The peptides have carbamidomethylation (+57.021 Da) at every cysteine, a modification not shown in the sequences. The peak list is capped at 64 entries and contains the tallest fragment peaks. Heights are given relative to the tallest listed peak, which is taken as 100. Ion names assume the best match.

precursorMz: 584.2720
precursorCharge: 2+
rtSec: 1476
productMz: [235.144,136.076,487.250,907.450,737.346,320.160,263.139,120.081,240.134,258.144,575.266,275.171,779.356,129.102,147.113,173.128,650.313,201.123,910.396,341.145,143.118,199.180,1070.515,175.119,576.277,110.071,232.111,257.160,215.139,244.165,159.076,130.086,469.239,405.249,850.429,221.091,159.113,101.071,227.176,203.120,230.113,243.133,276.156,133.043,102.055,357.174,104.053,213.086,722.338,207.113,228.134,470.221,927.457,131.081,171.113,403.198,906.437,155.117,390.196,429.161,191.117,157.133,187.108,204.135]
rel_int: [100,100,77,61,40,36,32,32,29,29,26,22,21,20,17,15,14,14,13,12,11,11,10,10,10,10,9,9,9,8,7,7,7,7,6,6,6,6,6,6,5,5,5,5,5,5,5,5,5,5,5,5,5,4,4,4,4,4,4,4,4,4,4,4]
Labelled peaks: Imm-E = 102.055, Imm-M = 104.053, Imm-F = 120.081, y1-H2O = 129.102, y1-NH3 = 130.086, a2 = 131.081, y1 = 147.113, b2 = 159.076, b3-H2O = 240.134, b3 = 258.144, y2 = 276.156, PSDE internal = 429.161, y5 = 575.266, y6 = 722.338, y7 = 779.356, y8 = 910.396
Interpretation: ASVMGFPSDEK (confidence 0.99)
Monoisotopic mass: 1166.5278 Da | Matched intensity: 23% | Bond coverage: 7 of 10 | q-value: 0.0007 | Protein: Glutathione S-transferase F9 (GSTF9, O80852) | Protein's organism: Arabidopsis thaliana | Cleavage: one end was not made by the enzyme

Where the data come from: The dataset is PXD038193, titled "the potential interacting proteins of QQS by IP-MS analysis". Organism(s): Arabidopsis thaliana. Anthers at flower stages 12-15 were collected; proteins were immunoprecipitated via the FLAG or GFP tag and analysed by LC-MS/MS on an LTQ instrument. Experimental condition: material: anthers; time: flower stage 12-15; genotype: QQS overexpression (35S:QQS-Flag); extract: anti-FLAG immunoprecipitation. Proteins were subjected to digestion with trypsin. MS2 spectra: HCD, acquired on LTQ.